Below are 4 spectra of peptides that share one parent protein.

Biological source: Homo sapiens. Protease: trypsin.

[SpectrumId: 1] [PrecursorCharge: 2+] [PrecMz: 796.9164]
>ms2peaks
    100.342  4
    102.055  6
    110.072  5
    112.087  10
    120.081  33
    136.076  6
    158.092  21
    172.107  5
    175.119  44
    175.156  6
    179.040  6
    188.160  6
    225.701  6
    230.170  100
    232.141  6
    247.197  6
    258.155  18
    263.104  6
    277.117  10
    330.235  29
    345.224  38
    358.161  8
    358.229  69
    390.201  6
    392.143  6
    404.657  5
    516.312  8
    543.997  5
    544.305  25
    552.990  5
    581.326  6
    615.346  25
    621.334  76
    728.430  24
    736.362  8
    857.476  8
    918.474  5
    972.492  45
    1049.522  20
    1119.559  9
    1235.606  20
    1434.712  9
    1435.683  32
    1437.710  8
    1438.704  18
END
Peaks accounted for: 175.119 y_1 | 232.141 y_2 | 345.224 y_3 | 621.334 y_5 | 736.362 y_6 | 1049.522 y_9 | 1235.606 y_10 | 358.229 b_1 | 544.305 b_2 | 615.346 b_3 | 728.430 b_4 | 857.476 b_5 | 972.492 b_6 | 1119.559 b_7 | 158.092 y_1-NH3 | 330.235 a_1 | 516.312 a_2 | 263.104 int. DF | 277.117 int. FE | 358.161 int. LED | 390.201 int. FEI | 392.143 int. EDF | 102.055 immonium E | 112.087 immonium R-NH3 | 120.081 immonium F | 230.170 tag ion
Call: (+229.16)-QWALEDFEIGR - 0.99

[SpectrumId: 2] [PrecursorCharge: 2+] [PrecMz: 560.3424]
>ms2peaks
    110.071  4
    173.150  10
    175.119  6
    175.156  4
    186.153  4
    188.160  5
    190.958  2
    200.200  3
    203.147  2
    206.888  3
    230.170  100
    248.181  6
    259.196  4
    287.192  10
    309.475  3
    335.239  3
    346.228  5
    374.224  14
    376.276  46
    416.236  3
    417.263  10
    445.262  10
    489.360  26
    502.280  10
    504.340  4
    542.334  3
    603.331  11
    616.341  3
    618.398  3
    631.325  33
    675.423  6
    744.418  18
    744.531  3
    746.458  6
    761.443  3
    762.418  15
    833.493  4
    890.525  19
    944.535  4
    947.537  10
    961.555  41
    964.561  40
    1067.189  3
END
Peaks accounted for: 376.276 y_1 | 489.360 y_2 | 618.398 y_3 | 675.423 y_4 | 746.458 y_5 | 833.493 y_6 | 287.192 b_1 | 374.224 b_2 | 445.262 b_3 | 502.280 b_4 | 631.325 b_5 | 259.196 a_1 | 346.228 a_2 | 417.263 a_3 | 603.331 a_5 | 230.170 tag ion
Call: (+229.16)-GSAGELK(+229.16) - 0.99

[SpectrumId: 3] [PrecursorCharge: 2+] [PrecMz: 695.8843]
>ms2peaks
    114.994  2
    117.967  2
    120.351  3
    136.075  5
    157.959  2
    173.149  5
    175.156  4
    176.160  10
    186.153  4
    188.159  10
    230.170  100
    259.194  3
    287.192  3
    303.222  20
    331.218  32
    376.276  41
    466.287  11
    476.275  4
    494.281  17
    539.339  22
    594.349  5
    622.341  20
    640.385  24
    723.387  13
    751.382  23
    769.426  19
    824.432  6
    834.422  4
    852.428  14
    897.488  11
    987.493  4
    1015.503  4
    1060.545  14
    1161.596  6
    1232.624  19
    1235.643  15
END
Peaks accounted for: 376.276 y_1 | 539.339 y_2 | 640.385 y_3 | 769.426 y_4 | 897.488 y_5 | 1060.545 y_6 | 331.218 b_1 | 494.281 b_2 | 622.341 b_3 | 751.382 b_4 | 852.428 b_5 | 1015.503 b_6 | 476.275 b_2-H2O | 834.422 b_5-H2O | 303.222 a_1 | 466.287 a_2 | 594.349 a_3 | 723.387 a_4 | 824.432 a_5 | 987.493 a_6 | 136.075 immonium Y | 230.170 tag ion
Call: (+229.16)-TYQETYK(+229.16) - 0.99

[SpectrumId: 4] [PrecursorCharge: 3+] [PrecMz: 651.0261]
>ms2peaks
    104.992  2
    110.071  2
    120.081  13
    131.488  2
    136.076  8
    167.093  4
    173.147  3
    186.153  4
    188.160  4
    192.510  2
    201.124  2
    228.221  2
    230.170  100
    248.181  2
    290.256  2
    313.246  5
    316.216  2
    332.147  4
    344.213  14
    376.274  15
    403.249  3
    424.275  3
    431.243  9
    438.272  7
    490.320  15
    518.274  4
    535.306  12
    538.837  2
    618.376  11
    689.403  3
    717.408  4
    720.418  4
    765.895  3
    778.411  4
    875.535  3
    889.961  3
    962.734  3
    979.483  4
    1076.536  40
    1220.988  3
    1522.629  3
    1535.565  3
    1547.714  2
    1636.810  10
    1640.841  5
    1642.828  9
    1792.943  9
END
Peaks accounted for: 376.274 y_1 | 490.320 y_2 | 618.376 y_3 | 778.411 y_4 | 979.483 y_6 | 1076.536 y_7 | 717.408 y_8^2 | 344.213 b_1 | 431.243 b_2 | 518.274 b_3 | 875.535 b_4 | 438.272 b_4^2 | 316.216 a_1 | 403.249 a_2 | 230.170 tag ion
Call: (+229.16)-NSSK(+229.16)PSNC(+57.02)QNK(+229.16) - 0.99

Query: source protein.
Aurora kinase A (AURKA, O14965).

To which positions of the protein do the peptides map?
QWALEDFEIGR (127-137), GSAGELK (265-271), TYQETYK (333-339), NSSKPSNCQNK (386-396).

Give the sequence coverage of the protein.
The coverage comes to 36 of 403 residues, or 9%.